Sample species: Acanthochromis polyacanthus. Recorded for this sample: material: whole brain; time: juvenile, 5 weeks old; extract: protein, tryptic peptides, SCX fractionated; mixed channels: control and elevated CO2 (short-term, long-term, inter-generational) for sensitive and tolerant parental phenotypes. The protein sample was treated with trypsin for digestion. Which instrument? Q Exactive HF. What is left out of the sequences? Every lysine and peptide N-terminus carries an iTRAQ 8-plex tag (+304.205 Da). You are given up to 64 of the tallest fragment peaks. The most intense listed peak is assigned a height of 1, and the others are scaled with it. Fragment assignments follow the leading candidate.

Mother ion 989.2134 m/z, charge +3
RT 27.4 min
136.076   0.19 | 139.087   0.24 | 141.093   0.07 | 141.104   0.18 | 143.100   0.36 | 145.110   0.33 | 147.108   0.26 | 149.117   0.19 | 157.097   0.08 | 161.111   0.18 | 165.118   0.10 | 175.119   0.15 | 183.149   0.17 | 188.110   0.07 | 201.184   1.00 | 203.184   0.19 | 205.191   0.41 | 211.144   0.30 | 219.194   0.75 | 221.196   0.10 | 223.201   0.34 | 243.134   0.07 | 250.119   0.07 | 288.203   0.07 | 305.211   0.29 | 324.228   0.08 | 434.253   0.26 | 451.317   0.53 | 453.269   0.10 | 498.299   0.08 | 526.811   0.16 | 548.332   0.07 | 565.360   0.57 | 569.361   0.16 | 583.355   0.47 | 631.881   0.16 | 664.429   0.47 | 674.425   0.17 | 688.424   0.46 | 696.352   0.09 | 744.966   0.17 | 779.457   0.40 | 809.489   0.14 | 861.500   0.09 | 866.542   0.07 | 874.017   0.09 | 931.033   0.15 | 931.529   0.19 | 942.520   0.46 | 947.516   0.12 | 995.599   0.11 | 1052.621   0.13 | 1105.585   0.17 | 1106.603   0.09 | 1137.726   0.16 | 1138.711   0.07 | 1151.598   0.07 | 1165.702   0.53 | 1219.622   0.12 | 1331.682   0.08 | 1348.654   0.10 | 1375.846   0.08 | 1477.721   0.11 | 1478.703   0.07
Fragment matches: [(451.317, "y1+"), (565.360, "y2+"), (664.429, "y3+"), (779.457, "y4+"), (942.520, "y5+"), (1105.585, "y6+"), (1219.622, "y7+"), (1348.654, "y8+"), (1477.721, "y9+"), (434.253, "b1+"), (866.542, "b2+"), (995.599, "b3+"), (498.299, "b3++"), (1052.621, "b4+"), (526.811, "b4++"), (1165.702, "b5+"), (583.355, "b5++"), (631.881, "b6++"), (1375.846, "b7+"), (688.424, "b7++"), (744.966, "b8++"), (809.489, "b9++"), (874.017, "b10++"), (931.033, "b11++"), (1151.598, "b14++"), (548.332, "y2-NH3+"), (183.149, "internal LP-CO"), (211.144, "internal LP"), (243.134, "internal IE"), (324.228, "internal LPL"), (453.269, "internal PLIE"), (696.352, "internal PLIEEN"), (136.076, "imm. Y"), (305.211, "intact tag"), (931.529, "b11++ M+1")]
Possible sequences:
1. EKEGLPLIEENYYDVNK: 99%
Modifications: only the fixed ones | Elemental formula: C113[13C]21H213N30[15N]3O41 | Monoisotopic mass: 2964.6212 Da | Precursor mass error: -1.0 ppm | Explained intensity: 55% | Measured neutral mass: 2964.618 Da | Order not fixed by the main ion series: none